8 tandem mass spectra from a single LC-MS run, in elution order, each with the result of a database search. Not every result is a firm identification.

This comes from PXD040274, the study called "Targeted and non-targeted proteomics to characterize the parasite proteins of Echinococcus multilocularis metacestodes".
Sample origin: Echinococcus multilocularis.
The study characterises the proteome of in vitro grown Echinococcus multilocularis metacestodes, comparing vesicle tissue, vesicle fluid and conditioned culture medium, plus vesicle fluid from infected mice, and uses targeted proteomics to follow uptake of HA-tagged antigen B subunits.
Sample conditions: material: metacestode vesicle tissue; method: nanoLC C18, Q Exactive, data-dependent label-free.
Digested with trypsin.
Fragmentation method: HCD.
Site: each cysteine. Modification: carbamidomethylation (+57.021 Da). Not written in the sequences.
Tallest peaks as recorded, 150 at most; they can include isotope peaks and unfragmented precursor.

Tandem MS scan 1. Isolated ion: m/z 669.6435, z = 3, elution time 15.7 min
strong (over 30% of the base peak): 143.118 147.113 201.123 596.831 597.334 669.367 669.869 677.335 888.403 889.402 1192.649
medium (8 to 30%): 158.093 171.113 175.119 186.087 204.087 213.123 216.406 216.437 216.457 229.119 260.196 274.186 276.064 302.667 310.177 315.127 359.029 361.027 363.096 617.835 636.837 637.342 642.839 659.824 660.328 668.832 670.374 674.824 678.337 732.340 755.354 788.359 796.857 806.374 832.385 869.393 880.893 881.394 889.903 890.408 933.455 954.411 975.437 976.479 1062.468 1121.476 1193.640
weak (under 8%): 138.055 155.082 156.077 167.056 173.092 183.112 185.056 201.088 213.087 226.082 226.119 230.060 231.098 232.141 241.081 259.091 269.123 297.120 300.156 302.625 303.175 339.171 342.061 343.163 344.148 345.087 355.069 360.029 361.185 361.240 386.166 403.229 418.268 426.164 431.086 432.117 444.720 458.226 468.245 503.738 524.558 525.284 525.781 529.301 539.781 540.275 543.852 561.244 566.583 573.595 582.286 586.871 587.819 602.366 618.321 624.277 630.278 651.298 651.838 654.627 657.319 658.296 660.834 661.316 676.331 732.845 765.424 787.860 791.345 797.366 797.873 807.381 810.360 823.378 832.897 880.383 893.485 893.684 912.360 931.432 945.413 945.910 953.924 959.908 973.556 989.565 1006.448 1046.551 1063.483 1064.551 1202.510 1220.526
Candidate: unidentified

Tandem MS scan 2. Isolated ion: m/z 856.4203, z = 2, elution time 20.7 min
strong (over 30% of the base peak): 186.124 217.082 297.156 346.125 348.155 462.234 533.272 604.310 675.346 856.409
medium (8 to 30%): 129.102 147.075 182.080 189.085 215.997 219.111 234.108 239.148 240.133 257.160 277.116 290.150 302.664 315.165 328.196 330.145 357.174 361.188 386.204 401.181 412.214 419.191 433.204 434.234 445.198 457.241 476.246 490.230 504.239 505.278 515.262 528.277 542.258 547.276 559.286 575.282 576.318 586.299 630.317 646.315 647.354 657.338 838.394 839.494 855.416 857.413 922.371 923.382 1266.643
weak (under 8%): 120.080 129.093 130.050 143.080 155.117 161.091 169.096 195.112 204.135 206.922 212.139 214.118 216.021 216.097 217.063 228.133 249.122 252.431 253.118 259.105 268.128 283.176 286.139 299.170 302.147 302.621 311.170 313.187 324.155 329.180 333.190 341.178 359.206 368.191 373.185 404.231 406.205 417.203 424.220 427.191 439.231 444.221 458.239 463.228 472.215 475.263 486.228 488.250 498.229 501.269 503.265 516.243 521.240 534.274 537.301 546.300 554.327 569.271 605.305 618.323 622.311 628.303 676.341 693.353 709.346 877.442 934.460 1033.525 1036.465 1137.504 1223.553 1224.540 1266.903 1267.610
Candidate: not identified

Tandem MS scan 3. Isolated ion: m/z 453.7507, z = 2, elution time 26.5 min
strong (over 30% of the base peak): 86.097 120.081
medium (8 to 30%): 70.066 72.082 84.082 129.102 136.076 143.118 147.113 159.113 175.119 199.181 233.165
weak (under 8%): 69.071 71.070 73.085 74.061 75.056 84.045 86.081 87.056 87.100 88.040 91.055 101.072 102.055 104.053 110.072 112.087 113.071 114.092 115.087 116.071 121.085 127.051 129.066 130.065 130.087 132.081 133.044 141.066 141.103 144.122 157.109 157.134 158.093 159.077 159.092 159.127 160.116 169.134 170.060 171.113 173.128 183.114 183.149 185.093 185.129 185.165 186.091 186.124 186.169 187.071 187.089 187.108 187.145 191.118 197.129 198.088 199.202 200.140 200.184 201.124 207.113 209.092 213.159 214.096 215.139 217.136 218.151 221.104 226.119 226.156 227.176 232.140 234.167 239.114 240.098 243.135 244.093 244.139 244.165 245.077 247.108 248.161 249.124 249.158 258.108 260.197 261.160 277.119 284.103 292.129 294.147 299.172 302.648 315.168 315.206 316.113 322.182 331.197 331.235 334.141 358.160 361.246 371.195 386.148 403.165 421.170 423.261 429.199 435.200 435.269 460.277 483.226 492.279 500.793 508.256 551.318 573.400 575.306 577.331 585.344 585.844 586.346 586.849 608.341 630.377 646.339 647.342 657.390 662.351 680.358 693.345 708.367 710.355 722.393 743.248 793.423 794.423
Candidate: unassigned

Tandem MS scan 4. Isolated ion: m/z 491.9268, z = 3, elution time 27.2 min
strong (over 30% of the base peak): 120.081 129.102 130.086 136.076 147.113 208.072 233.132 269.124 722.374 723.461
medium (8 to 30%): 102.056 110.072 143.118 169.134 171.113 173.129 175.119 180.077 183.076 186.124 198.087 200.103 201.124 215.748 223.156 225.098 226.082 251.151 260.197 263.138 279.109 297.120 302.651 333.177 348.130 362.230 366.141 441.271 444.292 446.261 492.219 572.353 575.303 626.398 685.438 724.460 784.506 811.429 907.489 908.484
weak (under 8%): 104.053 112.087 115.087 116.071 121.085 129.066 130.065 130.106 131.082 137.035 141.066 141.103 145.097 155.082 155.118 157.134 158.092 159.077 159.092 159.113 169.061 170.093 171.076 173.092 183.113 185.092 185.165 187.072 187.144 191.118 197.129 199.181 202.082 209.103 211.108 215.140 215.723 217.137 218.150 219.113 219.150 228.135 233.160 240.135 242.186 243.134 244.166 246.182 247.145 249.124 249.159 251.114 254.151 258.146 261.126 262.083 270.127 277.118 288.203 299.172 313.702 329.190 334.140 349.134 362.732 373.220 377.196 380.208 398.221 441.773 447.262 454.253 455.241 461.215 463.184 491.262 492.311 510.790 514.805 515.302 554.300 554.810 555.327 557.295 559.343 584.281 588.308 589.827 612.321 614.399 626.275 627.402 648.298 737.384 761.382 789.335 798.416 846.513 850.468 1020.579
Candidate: not identified

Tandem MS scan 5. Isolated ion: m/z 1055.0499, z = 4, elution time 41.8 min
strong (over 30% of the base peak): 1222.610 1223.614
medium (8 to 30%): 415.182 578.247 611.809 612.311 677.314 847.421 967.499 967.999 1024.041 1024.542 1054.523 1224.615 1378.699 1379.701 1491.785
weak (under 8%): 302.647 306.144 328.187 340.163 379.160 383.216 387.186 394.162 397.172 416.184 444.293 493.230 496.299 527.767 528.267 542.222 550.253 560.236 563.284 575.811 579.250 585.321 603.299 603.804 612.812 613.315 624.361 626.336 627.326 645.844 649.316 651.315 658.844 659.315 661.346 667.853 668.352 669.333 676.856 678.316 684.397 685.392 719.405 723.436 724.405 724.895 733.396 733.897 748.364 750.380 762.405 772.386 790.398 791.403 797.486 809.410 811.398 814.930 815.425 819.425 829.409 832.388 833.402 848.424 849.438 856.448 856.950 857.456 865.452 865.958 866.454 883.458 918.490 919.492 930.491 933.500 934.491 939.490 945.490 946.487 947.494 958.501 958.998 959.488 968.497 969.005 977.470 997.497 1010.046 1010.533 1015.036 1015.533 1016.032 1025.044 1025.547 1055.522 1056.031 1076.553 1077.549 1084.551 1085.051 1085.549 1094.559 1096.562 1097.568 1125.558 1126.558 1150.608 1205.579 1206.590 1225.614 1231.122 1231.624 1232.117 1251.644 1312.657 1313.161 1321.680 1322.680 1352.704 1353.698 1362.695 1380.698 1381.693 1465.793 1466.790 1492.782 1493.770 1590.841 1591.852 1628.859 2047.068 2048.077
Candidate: not identified

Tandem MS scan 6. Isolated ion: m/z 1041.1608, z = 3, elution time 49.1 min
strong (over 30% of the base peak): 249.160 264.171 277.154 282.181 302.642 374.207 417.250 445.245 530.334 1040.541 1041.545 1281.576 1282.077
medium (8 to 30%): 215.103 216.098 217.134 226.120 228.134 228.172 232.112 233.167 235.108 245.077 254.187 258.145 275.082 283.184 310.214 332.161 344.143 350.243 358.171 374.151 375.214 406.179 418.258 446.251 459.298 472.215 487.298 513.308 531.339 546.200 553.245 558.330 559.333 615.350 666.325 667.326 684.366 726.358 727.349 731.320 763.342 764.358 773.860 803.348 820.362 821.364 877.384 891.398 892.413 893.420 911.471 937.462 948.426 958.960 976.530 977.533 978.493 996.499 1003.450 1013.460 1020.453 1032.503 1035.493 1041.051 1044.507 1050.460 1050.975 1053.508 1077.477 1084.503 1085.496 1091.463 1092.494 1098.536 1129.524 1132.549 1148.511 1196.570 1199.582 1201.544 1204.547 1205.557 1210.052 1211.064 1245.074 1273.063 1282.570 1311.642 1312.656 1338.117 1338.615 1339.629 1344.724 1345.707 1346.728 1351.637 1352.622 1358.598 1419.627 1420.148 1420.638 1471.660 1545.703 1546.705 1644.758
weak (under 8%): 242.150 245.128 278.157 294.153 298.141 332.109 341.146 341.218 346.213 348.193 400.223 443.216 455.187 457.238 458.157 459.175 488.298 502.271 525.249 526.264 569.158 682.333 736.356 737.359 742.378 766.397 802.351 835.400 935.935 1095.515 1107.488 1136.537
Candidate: none found

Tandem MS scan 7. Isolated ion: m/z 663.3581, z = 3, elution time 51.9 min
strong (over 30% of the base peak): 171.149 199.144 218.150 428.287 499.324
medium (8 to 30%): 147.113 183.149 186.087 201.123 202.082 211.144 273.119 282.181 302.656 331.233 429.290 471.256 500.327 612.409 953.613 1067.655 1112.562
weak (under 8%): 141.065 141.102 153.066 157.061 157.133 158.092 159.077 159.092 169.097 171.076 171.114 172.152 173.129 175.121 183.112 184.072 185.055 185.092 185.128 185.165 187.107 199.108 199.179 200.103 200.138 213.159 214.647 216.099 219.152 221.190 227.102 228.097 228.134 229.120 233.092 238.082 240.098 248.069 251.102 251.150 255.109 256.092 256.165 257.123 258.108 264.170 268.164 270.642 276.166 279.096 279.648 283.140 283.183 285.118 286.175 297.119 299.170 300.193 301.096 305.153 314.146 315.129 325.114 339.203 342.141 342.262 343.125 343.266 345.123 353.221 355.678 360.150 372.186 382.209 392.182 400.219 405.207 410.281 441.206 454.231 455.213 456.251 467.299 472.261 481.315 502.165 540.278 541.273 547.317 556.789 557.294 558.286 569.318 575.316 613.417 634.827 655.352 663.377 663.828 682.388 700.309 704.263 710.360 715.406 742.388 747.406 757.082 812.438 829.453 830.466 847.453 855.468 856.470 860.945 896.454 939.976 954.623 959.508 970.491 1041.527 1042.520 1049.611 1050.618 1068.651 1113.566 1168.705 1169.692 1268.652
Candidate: unknown

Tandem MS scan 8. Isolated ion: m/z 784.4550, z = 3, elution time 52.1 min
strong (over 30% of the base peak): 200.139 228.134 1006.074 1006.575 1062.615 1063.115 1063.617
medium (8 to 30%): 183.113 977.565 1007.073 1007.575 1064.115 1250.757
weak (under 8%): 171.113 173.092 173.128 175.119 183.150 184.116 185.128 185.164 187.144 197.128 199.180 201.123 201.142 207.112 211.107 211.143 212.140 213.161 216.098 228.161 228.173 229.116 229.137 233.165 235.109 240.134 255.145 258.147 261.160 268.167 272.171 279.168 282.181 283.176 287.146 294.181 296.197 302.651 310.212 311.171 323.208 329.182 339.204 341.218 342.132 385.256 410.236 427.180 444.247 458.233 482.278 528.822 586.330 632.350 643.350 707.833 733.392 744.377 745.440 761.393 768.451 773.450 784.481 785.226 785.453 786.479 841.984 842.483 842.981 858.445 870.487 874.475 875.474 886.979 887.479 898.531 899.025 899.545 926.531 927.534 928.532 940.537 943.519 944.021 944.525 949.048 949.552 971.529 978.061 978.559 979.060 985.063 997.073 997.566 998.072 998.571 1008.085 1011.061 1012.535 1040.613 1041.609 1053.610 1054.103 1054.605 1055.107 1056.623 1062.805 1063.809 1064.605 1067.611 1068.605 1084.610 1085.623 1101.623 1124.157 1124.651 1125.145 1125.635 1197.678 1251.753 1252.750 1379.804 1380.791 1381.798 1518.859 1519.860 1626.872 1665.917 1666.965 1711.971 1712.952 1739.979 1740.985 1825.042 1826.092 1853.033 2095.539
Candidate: none found